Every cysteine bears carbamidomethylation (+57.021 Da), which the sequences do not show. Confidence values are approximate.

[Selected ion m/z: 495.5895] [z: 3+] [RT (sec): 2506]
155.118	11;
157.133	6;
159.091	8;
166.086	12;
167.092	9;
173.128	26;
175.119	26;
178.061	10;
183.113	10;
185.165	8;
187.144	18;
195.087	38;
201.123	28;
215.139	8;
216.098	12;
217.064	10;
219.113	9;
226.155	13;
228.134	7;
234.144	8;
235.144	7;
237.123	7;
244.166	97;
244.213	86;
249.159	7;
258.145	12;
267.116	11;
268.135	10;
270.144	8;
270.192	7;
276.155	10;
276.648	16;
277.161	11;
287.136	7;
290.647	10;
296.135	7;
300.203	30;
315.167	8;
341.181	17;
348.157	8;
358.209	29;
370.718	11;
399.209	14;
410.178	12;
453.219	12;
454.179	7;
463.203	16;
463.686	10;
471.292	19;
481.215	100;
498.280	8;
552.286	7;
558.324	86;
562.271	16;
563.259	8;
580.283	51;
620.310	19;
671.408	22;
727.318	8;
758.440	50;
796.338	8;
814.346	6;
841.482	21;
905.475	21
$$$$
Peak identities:
  244.17 y2 +PK
  358.21 y3 +N
  471.29 y4 +L
  558.32 y5 +S
  671.41 y6 +L
  758.44 y7 +S
  905.48 y8 +M(+15.99)
  195.09 b2 +GH
  296.14 b3 +T
  410.18 b4 +N
  481.22 b5 +A
  580.28 b6 +V
  290.65 b6 2+
  727.32 b7 +M(+15.99)
  814.35 b8 +S
  226.16 y2-H2O
  341.18 y3-NH3
  370.72 y7-H2O 2+
  841.48 y8-CH4SO
  463.20 b5-H2O
  562.27 b6-H2O
  563.26 b6-NH3
  796.34 b8-H2O
  167.09 a2
  453.22 a5
  552.29 a6
  173.13 internal SL-CO
  183.11 internal SL-H2O
  201.12 internal SL
  216.10 internal TN
  228.13 internal LN
  287.14 internal TNA
  315.17 internal SLN
  348.16 internal M(+15.99)SL
Best hit: GHTNAVM(+15.99)SLSLNPK (confident)
Modified residues: oxidation on M7
Elemental formula: C62H105N19O21S
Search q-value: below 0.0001
Source protein: Coatomer subunit beta' (EHI_004590, A0A8U0WQ02)
Position in protein: 139-152
Residues the ladder does not order: G1-H2, P13-K14

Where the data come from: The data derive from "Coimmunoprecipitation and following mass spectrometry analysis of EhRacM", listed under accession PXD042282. Sample: Entamoeba histolytica HM-1:IMSS. Conditions of this sample: strain: HM-1:IMSS; material: trophozoites; genotype: empty vector (pEhEx-HA mock); treatment: DSP crosslinking; medium: BIS medium; extract: anti-HA co-immunoprecipitation eluate. Digestion of the proteins employed trypsin. The mass spectrometer used for acquisition was Orbitrap Fusion Lumos.